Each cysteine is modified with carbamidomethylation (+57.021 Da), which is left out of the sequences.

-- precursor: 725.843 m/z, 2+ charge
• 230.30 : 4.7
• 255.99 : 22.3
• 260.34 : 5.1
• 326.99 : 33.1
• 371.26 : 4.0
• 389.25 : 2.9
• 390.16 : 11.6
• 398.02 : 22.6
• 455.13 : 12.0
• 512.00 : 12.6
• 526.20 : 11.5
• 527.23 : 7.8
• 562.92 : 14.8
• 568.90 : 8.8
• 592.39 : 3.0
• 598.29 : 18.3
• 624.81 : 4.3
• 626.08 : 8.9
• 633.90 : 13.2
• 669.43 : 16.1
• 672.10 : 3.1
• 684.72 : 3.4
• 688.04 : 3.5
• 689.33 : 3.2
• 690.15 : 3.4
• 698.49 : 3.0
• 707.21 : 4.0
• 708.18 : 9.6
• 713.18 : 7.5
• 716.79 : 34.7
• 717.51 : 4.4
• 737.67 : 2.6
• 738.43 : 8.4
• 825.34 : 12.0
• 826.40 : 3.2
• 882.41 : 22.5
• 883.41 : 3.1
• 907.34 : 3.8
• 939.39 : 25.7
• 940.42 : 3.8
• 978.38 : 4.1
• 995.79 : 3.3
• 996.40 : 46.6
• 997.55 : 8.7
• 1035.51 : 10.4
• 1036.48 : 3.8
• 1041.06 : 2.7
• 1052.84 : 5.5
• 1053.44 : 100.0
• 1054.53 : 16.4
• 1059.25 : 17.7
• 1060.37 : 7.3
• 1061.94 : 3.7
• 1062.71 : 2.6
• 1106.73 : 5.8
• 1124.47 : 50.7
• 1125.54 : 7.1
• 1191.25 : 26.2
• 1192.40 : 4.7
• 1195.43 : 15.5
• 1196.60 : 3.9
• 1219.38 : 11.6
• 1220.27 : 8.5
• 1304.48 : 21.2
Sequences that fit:
1. [+42.0106]-AAAAAGGGGSPDHELK | 99%
Modifications: acetylation on the N-terminus
Calculated mass: 1449.6848 Da
Intensity explained: 74%
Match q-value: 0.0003
Observed mass: 1449.671 Da
Order not fixed by the main ion series: P11-D12, E14-L15
Annotated peaks: 389.25: y3+; 526.20: y4+; 738.43: y6+; 825.34: y7+; 882.41: y8+; 939.39: y9+; 996.40: y10+; 1053.44: y11+; 1124.47: y12+; 562.92: y12++; 1195.43: y13+; 633.90: y14++; 669.43: y15++; 255.99: b3+; 326.99: b4+; 398.02: b5+; 455.13: b6+; 512.00: b7+; 626.08: b9+; 713.18: b10+; 1304.48: b15+; 978.38: y10-H2O+; 907.34: b12-H2O+; 598.29: y13++ or a9+; 716.79: precursor-H2O++; 826.40: y7+ iso1; 883.41: y8+ iso1; 940.42: y9+ iso1; 997.55: y10+ iso1; 1054.53: y11+ iso1; 1125.54: y12+ iso1; 1196.60: y13+ iso1

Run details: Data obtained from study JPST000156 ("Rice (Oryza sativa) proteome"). The sample was taken from Oryza sativa. Conditions of this sample: material: undifferentiated cultured cells; extract: tryptic digest; fraction: IEF fraction 1. The protease here was trypsin. Instrument = LTQ Orbitrap. Expect fragment mass errors of up to 0.5 m/z.